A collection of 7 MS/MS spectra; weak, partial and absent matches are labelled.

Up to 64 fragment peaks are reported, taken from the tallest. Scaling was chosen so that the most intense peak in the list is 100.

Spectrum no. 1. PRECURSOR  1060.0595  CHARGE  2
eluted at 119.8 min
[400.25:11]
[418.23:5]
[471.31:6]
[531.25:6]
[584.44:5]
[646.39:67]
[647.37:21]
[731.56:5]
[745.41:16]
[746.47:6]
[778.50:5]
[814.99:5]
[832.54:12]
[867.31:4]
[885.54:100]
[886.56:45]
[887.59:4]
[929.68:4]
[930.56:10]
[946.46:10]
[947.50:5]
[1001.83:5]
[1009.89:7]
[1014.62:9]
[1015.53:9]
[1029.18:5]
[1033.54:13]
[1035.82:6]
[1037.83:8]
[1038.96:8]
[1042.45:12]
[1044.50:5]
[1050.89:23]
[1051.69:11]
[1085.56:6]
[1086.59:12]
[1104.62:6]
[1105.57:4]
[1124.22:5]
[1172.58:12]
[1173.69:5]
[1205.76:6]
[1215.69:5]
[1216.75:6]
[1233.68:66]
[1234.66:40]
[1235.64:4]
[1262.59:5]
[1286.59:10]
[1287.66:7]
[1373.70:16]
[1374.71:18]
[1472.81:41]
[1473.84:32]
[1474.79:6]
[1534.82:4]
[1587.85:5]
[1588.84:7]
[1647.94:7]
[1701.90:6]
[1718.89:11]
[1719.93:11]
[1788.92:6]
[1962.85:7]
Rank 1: (tmt)-TSLDVSNSAEPGFLAPGAR with an M+1 precursor (confidence 99%)
Chemical formula: C89[13C]4H149N24[15N]O31 | Backbone bonds with an ion: 13 of 18 | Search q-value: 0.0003
Interpreted peaks: 400.25 is y4 or b2-H2O, 418.23 is b2, 471.31 is y5, 531.25 is b3, 584.44 is y6, 646.39 is b4, 647.37 is b4 isotope, 731.56 is y7, 745.41 is b5, 746.47 is b5 isotope, 832.54 is b6, 885.54 is y9, 886.56 is y9 isotope, 946.46 is b7, 947.50 is b7 isotope, 1014.62 is y10, 1033.54 is b8, 1050.89 is precursor-H2O²⁺, 1085.56 is y11, 1086.59 is b9-H2O, 1104.62 is b9, 1105.57 is b9 isotope, 1172.58 is y12, 1173.69 is y12 isotope, 1215.69 is b10-H2O, 1216.75 is b10-NH3, 1233.68 is b10, 1234.66 is b10 isotope, 1286.59 is y13, 1287.66 is y13 isotope, 1373.70 is y14, 1472.81 is y15, 1473.84 is y15 isotope, 1534.82 is b13, 1587.85 is y16, 1647.94 is b14, 1701.90 is b15-NH3, 1718.89 is b15, 1719.93 is b15 isotope

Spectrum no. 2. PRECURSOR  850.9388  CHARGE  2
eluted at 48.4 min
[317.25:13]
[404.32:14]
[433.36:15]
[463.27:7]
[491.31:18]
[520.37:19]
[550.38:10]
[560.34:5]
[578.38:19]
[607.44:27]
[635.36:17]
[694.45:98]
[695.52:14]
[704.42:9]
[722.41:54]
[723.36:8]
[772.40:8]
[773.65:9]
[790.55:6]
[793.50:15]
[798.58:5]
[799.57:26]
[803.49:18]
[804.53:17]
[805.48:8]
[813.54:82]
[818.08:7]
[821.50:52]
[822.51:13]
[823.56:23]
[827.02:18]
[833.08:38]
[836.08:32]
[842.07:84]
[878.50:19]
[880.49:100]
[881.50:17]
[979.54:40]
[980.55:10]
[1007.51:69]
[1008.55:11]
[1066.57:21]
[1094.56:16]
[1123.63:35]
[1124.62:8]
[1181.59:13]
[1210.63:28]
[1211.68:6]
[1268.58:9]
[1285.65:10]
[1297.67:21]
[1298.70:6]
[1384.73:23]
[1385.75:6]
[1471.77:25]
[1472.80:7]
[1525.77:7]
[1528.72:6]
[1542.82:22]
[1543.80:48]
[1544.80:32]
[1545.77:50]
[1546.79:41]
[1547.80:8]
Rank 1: none found

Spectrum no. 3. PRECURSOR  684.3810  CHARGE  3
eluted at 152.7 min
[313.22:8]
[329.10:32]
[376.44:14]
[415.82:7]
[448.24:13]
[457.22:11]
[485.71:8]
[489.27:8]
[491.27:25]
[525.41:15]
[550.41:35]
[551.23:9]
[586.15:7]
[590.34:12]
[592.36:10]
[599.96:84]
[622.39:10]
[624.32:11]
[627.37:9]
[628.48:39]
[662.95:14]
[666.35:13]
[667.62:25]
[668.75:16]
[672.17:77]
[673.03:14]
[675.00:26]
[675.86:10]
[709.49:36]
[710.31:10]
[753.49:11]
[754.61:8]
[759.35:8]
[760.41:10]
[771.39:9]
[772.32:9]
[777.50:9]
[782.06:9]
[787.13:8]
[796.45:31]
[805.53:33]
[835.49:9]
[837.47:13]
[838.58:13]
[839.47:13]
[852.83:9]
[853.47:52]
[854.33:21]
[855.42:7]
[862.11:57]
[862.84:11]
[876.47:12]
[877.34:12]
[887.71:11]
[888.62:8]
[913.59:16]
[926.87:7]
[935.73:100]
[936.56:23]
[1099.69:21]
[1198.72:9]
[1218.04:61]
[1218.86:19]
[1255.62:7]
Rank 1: (tmt)-LLNETLGEVGSPGLLFY (confidence 90%)
Chemical formula: C93[13C]4H152N19[15N]O28 | Backbone bonds with an ion: 8 of 16 | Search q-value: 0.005
Interpreted peaks: 329.10 is y2, 550.41 is b8²⁺, 599.96 is b9²⁺, 628.48 is b10²⁺, 662.95 is b11-H2O²⁺, 672.17 is b11²⁺, 709.49 is y6, 710.31 is y6 isotope, 796.45 is y7, 805.53 is b14²⁺, 835.49 is y8-H2O, 853.47 is y8, 854.33 is y8 isotope, 862.11 is b15²⁺, 913.59 is b6, 935.73 is b16²⁺, 1099.69 is b8, 1198.72 is b9, 1255.62 is b10

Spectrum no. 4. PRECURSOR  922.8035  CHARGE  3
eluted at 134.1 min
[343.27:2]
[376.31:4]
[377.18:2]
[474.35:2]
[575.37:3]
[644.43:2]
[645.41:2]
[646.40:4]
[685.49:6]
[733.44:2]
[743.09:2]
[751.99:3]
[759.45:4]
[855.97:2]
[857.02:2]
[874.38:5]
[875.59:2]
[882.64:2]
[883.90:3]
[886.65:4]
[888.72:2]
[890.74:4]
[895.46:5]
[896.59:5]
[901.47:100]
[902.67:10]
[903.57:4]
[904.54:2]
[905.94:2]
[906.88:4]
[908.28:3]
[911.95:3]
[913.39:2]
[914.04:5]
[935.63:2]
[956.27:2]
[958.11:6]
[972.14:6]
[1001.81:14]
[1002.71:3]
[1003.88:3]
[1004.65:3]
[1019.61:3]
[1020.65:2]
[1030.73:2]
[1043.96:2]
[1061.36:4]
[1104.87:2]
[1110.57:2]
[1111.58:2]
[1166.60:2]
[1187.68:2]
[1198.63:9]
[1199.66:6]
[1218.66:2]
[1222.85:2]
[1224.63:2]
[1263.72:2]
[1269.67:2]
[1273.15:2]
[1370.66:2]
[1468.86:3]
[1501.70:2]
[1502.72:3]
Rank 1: (tmt)-VWEDRPSSAGSTPFPYNPLIM(ox)R with an M+1 precursor (confidence 90%)
Chemical formula: C122[13C]4H190N31[15N]O36S | Backbone bonds with an ion: 3 of 21 | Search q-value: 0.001
Interpreted peaks: 644.43 is b3, 751.99 is b12²⁺, 1001.81 is y8-H2O, 1002.71 is y8-H2O isotope, 1019.61 is y8, 1020.65 is y8 isotope, 1263.72 is y10, 1502.72 is b12

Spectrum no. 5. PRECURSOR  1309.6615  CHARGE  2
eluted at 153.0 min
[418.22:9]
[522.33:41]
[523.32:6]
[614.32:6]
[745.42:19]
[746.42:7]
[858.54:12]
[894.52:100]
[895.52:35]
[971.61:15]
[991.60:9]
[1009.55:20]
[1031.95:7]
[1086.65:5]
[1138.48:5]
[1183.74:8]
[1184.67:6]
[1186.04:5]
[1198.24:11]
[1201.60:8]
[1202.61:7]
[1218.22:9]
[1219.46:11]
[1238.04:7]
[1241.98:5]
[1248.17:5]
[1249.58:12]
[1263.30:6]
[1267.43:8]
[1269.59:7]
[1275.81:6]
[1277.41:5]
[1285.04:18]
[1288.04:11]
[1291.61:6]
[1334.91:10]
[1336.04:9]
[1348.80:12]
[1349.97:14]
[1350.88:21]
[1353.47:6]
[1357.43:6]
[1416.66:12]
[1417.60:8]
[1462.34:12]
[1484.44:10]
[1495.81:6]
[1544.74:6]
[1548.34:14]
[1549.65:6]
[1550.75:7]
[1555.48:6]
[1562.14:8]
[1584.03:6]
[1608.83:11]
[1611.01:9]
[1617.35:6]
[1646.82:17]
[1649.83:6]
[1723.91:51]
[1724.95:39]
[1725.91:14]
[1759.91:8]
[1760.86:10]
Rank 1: (tmt)-STPVMIITEFMEN(deam)GSLDSFLR with an M+1 precursor (confidence 90%)
Chemical formula: C113[13C]4H186N25[15N]O37S2 | Backbone bonds with an ion: 11 of 20
Interpreted peaks: 418.22 is b2, 522.33 is y4, 523.32 is y4 isotope, 614.32 is b4, 745.42 is b5, 746.42 is b5 isotope, 858.54 is b6, 894.52 is y8, 895.52 is y8 isotope, 971.61 is b7, 991.60 is y9-H2O, 1009.55 is y9, 1138.48 is y10, 1183.74 is b9-H2O, 1201.60 is b9, 1202.61 is b9 isotope, 1269.59 is y11, 1348.80 is b10, 1416.66 is y12, 1417.60 is y12 isotope, 1608.83 is b12, 1646.82 is y14, 1723.91 is b13, 1724.95 is b13 isotope, 1759.91 is y15

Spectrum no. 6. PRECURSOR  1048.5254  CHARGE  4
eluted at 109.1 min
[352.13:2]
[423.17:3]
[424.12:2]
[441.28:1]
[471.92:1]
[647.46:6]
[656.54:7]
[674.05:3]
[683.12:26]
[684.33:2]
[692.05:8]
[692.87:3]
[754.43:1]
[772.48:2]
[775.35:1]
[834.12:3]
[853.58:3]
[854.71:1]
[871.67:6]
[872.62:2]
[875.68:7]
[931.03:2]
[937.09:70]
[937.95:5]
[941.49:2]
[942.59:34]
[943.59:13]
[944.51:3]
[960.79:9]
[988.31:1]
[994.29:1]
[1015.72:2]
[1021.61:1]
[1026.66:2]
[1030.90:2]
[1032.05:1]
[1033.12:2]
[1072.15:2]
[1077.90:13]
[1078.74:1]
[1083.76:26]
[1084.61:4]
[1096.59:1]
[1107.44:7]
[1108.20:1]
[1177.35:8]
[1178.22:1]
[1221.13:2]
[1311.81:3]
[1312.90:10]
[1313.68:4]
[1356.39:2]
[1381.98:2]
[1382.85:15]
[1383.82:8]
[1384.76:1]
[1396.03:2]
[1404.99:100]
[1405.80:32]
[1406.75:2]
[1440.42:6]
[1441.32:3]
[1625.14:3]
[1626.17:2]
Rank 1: (tmt)-IVVGSSVAPGNTAPSPSSPTSPTSDATTSLEM(ox)N(deam)NPHAIPR (confidence 35%); else (tmt)-IVVGSSVAPGNTAPSPSSPTSPTSDATTSLEM(ox)NN(deam)PHAIPR (confidence 35%); else (tmt)-IVVGSSVAPGNTAPSPSSPTSPTSDATTSLEM(ox)NNPHAIPR with an M+1 precursor (confidence 15%)
Deamidation and a 13C precursor both add about 1 Da.
Interpreted peaks (best match): 683.12 is b13-H2O²⁺, 853.58 is b7-H2O, 854.71 is b7-H2O isotope, 871.67 is b7, 872.62 is b7 isotope, 937.09 is y27³⁺, 942.59 is b8, 943.59 is b8 isotope, 960.79 is y28³⁺, 1083.76 is y32³⁺, 1311.81 is b12, 1312.90 is y25²⁺, 1382.85 is b13, 1383.82 is b13 isotope, 1404.99 is y27²⁺

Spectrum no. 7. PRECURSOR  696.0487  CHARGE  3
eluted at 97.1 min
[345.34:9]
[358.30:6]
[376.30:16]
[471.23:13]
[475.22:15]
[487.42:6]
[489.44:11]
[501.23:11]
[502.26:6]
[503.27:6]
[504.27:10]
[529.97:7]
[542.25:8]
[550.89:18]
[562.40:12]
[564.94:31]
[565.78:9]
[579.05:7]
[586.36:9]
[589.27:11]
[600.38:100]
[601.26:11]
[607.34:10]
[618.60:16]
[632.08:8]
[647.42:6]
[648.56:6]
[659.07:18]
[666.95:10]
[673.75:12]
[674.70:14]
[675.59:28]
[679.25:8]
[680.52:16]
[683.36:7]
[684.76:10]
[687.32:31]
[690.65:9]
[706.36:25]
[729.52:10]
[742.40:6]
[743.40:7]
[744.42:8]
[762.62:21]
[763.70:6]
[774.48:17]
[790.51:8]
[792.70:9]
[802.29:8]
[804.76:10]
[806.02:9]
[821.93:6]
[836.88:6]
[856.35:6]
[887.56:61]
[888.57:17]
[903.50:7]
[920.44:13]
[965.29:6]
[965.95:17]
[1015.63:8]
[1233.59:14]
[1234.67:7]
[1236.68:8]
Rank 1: (tmt)-GSEVGFH(cam)GAAPDISVK(tmt) (confidence 70%)
Interpreted peaks: 358.30 is y1-H2O, 376.30 is y1, 475.22 is y2 or a3, 562.40 is y3, 564.94 is b9²⁺, 600.38 is b10²⁺, 675.59 is y4, 706.36 is b12²⁺, 790.51 is y5, 792.70 is y13²⁺, 887.56 is y6, 888.57 is y6 isotope

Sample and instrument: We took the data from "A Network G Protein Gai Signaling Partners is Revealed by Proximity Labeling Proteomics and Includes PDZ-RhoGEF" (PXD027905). Organism: Homo sapiens. The digest was prepared with trypsin. How were the spectra acquired? On Orbitrap Fusion, using CID. The fragment scans are low resolution (about ±0.5 m/z).